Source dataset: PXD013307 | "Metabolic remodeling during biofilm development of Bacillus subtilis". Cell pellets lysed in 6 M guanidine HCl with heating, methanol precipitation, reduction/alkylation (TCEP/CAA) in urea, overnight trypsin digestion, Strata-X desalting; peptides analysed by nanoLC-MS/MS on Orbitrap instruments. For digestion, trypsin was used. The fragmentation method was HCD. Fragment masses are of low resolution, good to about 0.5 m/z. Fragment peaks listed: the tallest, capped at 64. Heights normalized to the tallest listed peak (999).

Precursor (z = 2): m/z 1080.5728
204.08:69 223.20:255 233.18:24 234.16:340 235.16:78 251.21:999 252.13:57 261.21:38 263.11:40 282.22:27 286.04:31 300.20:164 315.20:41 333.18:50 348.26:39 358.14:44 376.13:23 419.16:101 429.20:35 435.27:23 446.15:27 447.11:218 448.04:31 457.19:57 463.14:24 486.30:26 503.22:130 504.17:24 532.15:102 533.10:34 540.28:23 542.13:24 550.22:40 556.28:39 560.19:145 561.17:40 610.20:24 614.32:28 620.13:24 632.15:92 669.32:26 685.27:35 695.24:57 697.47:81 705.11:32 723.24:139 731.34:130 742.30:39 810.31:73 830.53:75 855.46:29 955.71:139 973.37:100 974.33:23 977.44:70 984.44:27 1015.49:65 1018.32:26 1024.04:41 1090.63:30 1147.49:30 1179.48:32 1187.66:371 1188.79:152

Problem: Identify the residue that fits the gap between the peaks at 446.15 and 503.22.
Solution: Subtraction gives 57.07, which matches the residue mass of glycine (G) (57.02).

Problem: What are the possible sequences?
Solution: LHPSDFIYPIFVVEGLEGK, high, 99%

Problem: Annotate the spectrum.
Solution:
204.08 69 y(2)
223.20 255 a(2)
233.18 24 b(2)-H2O
234.16 340 n/a
235.16 78 n/a
251.21 999 b(2)
252.13 57 n/a
261.21 38 n/a
263.11 40 n/a
282.22 27 n/a
286.04 31 n/a
300.20 164 n/a
315.20 41 y(3)-H2O
333.18 50 y(3)
348.26 39 b(3)
358.14 44 n/a
376.13 23 n/a
419.16 101 n/a
429.20 35 y(4)-NH3
435.27 23 b(4)
446.15 27 y(4)
447.11 218 n/a
448.04 31 n/a
457.19 57 n/a
463.14 24 n/a
486.30 26 y(5)-NH3
503.22 130 y(5)
504.17 24 y(5) iso1
532.15 102 b(5)-H2O
533.10 34 b(5)-H2O iso1
540.28 23 n/a
542.13 24 n/a
550.22 40 b(5)
556.28 39 n/a
560.19 145 n/a
561.17 40 n/a
610.20 24 n/a
614.32 28 y(6)-H2O
620.13 24 n/a
632.15 92 y(6)
669.32 26 a(6)
685.27 35 n/a
695.24 57 n/a
697.47 81 b(6)
705.11 32 n/a
723.24 139 n/a
731.34 130 y(7)
742.30 39 n/a
810.31 73 b(7)
830.53 75 y(8)
855.46 29 n/a
955.71 139 y(17)++
973.37 100 b(8)
974.33 23 b(8) iso1
977.44 70 y(9)
984.44 27 n/a
1015.49 65 n/a
1018.32 26 n/a
1024.04 41 y(18)++
1090.63 30 y(10)
1147.49 30 n/a
1179.48 32 n/a
1187.66 371 y(11)
1188.79 152 y(11) iso1

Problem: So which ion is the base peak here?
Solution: The signal at m/z 251.21 is annotated b(2): the first 2 residues (LH), charge 1+.